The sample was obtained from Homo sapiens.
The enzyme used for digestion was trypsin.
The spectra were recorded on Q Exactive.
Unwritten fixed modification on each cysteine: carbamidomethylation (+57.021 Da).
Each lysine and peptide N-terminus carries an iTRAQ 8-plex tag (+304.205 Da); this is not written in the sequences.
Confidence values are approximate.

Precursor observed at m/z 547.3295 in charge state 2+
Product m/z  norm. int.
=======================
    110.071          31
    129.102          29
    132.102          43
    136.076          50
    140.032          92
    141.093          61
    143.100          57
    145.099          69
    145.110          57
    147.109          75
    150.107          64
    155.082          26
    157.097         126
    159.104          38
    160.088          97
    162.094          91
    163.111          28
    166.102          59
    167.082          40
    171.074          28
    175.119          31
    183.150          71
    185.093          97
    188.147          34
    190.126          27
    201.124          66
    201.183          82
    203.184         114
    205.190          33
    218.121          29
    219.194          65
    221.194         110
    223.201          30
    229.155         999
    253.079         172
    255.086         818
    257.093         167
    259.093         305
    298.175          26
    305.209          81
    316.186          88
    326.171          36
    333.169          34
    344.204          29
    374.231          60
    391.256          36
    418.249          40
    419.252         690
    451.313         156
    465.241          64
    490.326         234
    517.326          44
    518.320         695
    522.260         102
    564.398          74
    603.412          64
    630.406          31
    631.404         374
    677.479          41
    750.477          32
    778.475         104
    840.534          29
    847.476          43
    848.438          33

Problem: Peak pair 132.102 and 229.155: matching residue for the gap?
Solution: A residue mass of 97.053, that of proline (P), matches the observed gap of 97.053.

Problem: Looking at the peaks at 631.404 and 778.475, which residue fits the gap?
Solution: A residue mass of 147.068, that of phenylalanine (F), matches the observed gap of 147.071.

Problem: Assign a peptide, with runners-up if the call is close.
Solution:
- NVIFSPL [0.95]

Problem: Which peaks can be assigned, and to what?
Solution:
132.10	y1
157.10	internal-SP-28
167.08	internal-SP-18
185.09	internal-SP
229.16	y2
298.18	y3-18
316.19	y3
391.26	a1
419.25	b1
490.33	a2
518.32	b2
603.41	a3
631.40	b3
750.48	a4
778.48	b4

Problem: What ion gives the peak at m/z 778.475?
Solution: At m/z 778.475 the ion is b4, which denotes the first 4 residues (NVIF), charge 1+.

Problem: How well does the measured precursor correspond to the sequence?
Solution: With a calculated m/z of 547.3316, the error comes to -3.8 ppm.